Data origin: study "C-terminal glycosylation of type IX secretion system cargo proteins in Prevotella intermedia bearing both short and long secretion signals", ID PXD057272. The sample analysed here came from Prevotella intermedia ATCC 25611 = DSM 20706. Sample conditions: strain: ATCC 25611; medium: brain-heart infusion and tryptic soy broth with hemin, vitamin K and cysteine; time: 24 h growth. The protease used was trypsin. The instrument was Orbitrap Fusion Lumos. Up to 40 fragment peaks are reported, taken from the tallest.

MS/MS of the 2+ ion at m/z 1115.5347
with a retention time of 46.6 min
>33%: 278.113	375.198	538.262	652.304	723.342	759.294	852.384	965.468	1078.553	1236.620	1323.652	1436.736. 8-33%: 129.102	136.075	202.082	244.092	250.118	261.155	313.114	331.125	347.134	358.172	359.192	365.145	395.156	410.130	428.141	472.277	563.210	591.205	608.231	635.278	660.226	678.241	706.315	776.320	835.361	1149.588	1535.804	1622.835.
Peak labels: y6 (723.342) | y5 (652.304) | y7 (852.384) | y12 (1323.652) | y13 (1436.736) | y4 (538.262) | y8 (965.468) | y3 (375.198) | y9 (1078.553) | y11 (1236.620) | NY internal (278.113) | y2 (261.155) | b6 (608.231) | b6-NH3 (591.205) | y15 (1622.835) | b3 (244.092) | SN internal (202.082) | b5-NH3 (428.141) | Y immonium (136.075) | SNY internal (365.145) | y5-NH3 (635.278) | y10 (1149.588) | NY-CO internal (250.118) | b4 (331.125) | SNY-H2O internal (347.134) | b4-H2O (313.114) | y14 (1535.804) | y1-H2O (129.102) | b8-H2O (776.320) | y6-NH3 (706.315) | LSSA internal (359.192) | y7-NH3 (835.361) | y3-NH3 (358.172) | b7-NH3 (678.241)
Candidate sequences:
* GGESNYSVLSSALLEANYNNK | 99%
Monoisotopic mass: 2229.0550 Da | Mass error: -0.0 ppm | Bonds covered: 16 of 20 | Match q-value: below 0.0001 | Observed mass: 2229.055 Da | Order not fixed by the main ion series: G1-E3, N5-Y6, N20-K21